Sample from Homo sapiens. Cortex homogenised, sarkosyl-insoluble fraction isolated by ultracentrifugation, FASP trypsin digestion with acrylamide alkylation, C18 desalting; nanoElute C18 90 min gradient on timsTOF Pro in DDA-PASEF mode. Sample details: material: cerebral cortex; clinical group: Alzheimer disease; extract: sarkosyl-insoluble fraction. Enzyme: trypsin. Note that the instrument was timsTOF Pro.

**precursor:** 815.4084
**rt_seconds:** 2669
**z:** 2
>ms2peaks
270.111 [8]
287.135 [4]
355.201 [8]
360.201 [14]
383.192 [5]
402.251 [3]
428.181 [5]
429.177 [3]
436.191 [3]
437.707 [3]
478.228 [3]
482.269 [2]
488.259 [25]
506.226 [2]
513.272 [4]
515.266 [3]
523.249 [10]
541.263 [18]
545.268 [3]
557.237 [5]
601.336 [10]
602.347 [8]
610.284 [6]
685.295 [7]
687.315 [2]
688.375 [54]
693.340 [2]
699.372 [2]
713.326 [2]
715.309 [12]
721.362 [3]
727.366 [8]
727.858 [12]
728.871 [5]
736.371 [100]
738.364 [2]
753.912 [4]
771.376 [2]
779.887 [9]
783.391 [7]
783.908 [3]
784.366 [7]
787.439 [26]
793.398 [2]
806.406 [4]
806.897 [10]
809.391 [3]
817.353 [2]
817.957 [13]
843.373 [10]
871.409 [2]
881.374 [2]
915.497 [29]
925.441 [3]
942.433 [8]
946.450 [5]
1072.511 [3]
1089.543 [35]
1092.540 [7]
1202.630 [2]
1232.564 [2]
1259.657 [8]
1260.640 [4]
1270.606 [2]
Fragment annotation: 736.371 y13^2, 688.375 y6, 1089.543 y9, 915.497 y8, 787.439 y7, 488.259 y4, 541.263 b6, 360.201 y3, 715.309 b7, 727.858 y13-17^2, 806.897 parent-17^2, 601.336 y5, 843.373 b8, 523.249 b6-18, 779.887 y14^2, 270.111 PDG internal, 942.433 b9, 727.366 y13-18^2, 1259.657 y11, 685.295 PDGLC(+71.04)Q internal, 383.192 PDGL internal, 428.181 b5, 557.237 PDGLC(+71.04) internal, 806.406 parent-18^2, 1072.511 y9-17, 515.266 LC(+71.04)QV internal, 545.268 y9^2, 1202.630 y10, 1270.606 b12, 771.376 y14-17^2, 687.315 a7
Ranking:
- ASPDGLC(+71.04)QVSLQQGR (confident)
Chemical formula: C66H112N22O24S
Precursor mass error: +5.0 ppm
Backbone bonds with an ion: 11 of 14
Organism: Homo sapiens
Precursor neutral mass: 1628.802 Da